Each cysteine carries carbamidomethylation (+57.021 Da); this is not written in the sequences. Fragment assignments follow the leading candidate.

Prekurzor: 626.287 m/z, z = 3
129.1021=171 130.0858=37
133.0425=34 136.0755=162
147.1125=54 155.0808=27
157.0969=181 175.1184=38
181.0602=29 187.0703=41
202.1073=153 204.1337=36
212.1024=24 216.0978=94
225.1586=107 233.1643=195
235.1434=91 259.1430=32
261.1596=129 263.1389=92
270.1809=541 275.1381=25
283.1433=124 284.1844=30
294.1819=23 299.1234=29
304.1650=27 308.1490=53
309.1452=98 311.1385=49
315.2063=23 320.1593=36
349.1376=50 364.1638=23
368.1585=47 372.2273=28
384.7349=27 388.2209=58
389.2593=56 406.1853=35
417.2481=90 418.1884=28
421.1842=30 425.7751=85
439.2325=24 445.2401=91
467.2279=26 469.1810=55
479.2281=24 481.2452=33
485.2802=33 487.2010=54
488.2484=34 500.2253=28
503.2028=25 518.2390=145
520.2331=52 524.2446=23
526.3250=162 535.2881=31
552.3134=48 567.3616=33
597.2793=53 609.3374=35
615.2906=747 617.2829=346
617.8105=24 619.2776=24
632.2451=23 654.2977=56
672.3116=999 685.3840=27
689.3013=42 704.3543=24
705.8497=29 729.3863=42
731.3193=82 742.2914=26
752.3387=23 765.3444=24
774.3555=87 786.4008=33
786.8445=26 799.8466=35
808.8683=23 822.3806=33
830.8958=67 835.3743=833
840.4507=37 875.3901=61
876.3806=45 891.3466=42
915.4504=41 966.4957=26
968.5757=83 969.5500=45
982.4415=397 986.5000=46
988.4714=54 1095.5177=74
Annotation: y1 = 175.1184, y3 = 406.1853, y4 = 520.2331, y5 = 617.2829, y5²⁺ = 309.1452, y6 = 731.3193, y7 = 891.3466, b5 = 488.2484, b7 = 729.3863, b8 = 786.4008, b9 = 915.4504, b10 = 986.5000, y4-NH3 = 503.2028, a2 = 157.0969, a3 = 304.1650, Imm-C(cam) = 133.0425
Potential peptides:
* SPFGVQIGEACNPNACR (confidence 0.90)
Monoisotopic mass: 1875.8356 Da | Intensity explained: 13% | Protein: Filamin-B (Flnb, Q80X90) | Position in protein: 440-456 | Protein's organism: Mus musculus | Measured neutral mass: 1875.839 Da
Likely interfering peptide: GVLFYGPPGCGK (2+), giving y1 = 147.1125, y2 = 204.1337, b3 = 270.1809, y3 = 364.1638, b4 = 417.2481, y4 = 421.1842, y5 = 518.2390, y6 = 615.2906, y7 = 672.3116, y8 = 835.3743, y9 = 982.4415, y10 = 1095.5177

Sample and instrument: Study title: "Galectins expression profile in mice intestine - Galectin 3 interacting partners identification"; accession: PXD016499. This one is from Mus musculus. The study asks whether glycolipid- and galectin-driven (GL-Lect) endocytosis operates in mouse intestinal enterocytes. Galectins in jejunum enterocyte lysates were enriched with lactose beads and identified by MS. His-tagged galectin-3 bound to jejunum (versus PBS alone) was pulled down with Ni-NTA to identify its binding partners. Sample details: strain: C57BL/6; material: jejunum enterocytes. The protease here was trypsin. Precursors were fragmented using HCD.